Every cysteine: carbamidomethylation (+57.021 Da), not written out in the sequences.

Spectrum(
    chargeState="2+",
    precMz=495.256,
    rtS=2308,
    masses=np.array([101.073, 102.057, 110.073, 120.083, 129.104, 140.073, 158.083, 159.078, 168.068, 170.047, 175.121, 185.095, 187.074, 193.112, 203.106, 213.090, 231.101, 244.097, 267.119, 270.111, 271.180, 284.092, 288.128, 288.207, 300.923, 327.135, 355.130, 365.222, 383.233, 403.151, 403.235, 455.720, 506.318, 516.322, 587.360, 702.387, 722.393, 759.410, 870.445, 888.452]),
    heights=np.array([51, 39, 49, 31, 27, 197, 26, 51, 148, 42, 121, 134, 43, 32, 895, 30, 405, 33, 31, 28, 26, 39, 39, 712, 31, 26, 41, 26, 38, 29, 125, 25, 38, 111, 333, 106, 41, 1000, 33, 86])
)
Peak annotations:
175.121,y1 +R
288.207,y2 +L
403.235,y3 +D
516.322,y4 +L
587.360,y5 +A
702.387,y6 +D
759.410,y7 +G
888.452,y8 +E
231.101,b2 +TE
403.151,b4 +GD
271.180,y2-17
870.445,y8-18
213.090,b2-18
270.111,b3-18
203.106,a2
159.078,internal EG-28
187.074,internal EG
244.097,internal GDA
102.057,immonium E
Sequence: TEGDALDLR
Certainty: 99%
Modified residues: none
Chemical formula: C40H68N12O17
Calculated monoisotopic mass: 988.4825 Da
Intensity explained: 79%
Bonds covered: 8 of 8
Protein match: L-lactate dehydrogenase (ldhL, A0A2X0QLU9)

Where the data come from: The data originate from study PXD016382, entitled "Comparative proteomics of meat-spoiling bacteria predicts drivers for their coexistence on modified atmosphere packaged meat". Experimental condition: material: bacterial cells; medium: meat simulation medium; time: exponential growth phase. The digest was prepared with trypsin. Mass spectrometer Q Exactive HF-X, fragmentation HCD.